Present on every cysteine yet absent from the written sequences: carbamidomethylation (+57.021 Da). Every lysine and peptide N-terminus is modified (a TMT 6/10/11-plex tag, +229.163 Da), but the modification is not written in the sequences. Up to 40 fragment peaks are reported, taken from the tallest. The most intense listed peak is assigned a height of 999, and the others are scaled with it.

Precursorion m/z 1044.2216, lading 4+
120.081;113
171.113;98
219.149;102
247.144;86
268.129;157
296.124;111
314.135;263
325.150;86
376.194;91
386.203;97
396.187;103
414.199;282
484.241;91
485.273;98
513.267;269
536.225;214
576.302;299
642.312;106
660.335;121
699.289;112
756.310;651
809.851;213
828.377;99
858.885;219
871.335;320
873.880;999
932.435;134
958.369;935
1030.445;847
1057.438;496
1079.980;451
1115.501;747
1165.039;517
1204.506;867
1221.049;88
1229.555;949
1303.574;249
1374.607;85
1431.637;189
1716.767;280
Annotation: 873.880 b13^2; 1229.555 b20^2; 958.369 y8; 1204.506 y10; 1030.445 b16^2; 1115.501 b18^2; 756.310 y6; 1165.039 b19^2; 1057.438 y9; 1079.980 b17^2; 871.335 y7; 576.302 b3; 414.199 internal PSTGA; 1716.767 y16; 513.267 internal PSTGAV; 314.135 internal PTD; 1303.574 y11; 858.885 y16^2; 536.225 y4; 809.851 b12^2; 1431.637 y13; 932.435 b7; 120.081 imm(F); 699.289 y5; 296.124 internal PTD-H2O; 219.149 internal VF-CO; 171.113 internal VA; 484.241 internal PTDVA; 376.194 y3; 1221.049 b20-NH3^2; 247.144 internal VF; 1374.607 y12
Peptide call: SMQPGSDQNHFCQPTDVAVEPSTGAVFVSDGYCNSR, probability 0.99
Calculated monoisotopic mass: 4172.8465 Da
Share of listed intensity explained: 93%
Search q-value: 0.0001
Protein match: Peptidylglycine alpha-amidating monooxygenase (Pam, P14925)
Residues whose order the peaks leave open: S1-Q3, P4-D7, Q8-C12, P14-D16, P21-T23, N34-R36

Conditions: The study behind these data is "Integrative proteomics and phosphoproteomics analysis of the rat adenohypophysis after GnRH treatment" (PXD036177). Origin (species): Rattus norvegicus. Recorded for this sample: material: adenohypophysis; multiplexed conditions: negative control and GnRH (gonadorelin) treated. The enzyme used for digestion was trypsin. MS/MS on Q Exactive HF, fragmentation by HCD.